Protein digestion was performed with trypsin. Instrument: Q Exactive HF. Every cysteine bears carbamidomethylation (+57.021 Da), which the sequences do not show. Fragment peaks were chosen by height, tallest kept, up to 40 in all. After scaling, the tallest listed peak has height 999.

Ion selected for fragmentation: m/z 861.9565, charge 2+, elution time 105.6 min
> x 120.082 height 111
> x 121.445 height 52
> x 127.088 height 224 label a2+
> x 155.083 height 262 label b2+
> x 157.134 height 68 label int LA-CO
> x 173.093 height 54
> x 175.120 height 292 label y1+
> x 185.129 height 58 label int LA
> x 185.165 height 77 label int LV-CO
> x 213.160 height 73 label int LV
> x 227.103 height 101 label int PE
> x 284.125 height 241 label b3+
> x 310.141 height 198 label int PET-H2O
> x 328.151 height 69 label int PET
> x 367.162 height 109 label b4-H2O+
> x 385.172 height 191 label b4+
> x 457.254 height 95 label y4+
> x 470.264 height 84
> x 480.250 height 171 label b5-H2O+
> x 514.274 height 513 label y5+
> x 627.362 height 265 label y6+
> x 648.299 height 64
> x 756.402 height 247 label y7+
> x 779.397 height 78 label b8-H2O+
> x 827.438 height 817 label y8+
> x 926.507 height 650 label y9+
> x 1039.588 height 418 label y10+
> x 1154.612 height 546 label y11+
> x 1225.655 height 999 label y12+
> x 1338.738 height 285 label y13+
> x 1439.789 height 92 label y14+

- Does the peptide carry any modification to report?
  No, none to report.

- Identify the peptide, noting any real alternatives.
  GPETLADLVAELGPNAR - 99%

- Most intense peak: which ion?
  m/z 1225.655, ion y12+, the last 12 residues (ADLVAELGPNAR), charge 1+.

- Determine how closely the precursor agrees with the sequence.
  With a calculated m/z of 861.9547, the error comes to +2.1 ppm.

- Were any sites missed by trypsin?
  No.